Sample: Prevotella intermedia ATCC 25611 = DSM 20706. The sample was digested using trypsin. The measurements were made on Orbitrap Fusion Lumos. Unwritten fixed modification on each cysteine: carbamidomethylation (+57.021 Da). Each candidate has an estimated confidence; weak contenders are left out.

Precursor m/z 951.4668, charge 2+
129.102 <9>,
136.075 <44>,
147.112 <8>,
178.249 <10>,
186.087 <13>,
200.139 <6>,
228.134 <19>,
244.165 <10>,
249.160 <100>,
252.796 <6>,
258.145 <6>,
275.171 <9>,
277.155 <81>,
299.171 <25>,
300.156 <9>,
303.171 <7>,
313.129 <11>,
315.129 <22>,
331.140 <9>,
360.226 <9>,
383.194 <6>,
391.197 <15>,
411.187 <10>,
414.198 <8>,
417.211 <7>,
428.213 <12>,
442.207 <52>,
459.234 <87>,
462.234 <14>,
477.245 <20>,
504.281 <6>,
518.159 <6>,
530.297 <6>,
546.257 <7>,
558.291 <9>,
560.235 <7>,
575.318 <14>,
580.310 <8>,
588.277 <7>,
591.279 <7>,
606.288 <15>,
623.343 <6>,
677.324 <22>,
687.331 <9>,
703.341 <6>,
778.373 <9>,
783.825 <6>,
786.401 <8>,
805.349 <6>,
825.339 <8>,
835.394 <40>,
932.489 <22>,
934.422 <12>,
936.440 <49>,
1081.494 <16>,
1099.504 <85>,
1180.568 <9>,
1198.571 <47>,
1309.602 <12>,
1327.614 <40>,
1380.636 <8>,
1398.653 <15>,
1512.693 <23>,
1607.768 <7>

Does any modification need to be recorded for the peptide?
Yes. On the peptide: oxidation on W14.

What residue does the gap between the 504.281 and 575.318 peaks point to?
The two peaks differ by 71.037; this matches alanine (A), residue mass 71.037.

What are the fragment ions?
| m/z | ion |
|---|---|
| 129.102 | y1-H2O |
| 136.075 | Y immonium |
| 147.112 | y1 |
| 186.087 | int(NA) |
| 200.139 | int(LN-CO) |
| 228.134 | int(LN) |
| 249.160 | a2 |
| 258.145 | y2-NH3 |
| 275.171 | y2 |
| 277.155 | b2 |
| 299.171 | int(LNA) |
| 300.156 | int(AEV) |
| 315.129 | int(NAE) |
| 331.140 | int(W(+15.99)Q) |
| 391.197 | int(YLN) |
| 414.198 | int(NAEV) |
| 428.213 | int(LNAE) |
| 459.234 | y3-H2O |
| 462.234 | int(YLNA) |
| 477.245 | y3 |
| 504.281 | b4 |
| 558.291 | b5-NH3 |
| 575.318 | b5 |
| 588.277 | y4-H2O |
| 591.279 | y10-NH3^2 |
| 606.288 | y4 |
| 677.324 | y5 |
| 687.331 | b6-NH3 |
| 778.373 | y6 |
| 786.401 | b7-NH3 |
| 835.394 | y7 |
| 936.440 | y8 |
| 1081.494 | y9-H2O |
| 1099.504 | y9 |
| 1180.568 | y10-H2O |
| 1198.571 | y10 |
| 1309.602 | y11-H2O |
| 1327.614 | y11 |
| 1380.636 | y12-H2O |
| 1398.653 | y12 |
| 1512.693 | y13 |
| 1607.768 | y14-H2O |

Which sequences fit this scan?
LYLNAEVYTGTAEW(+15.99)QK
Reliability: 0.90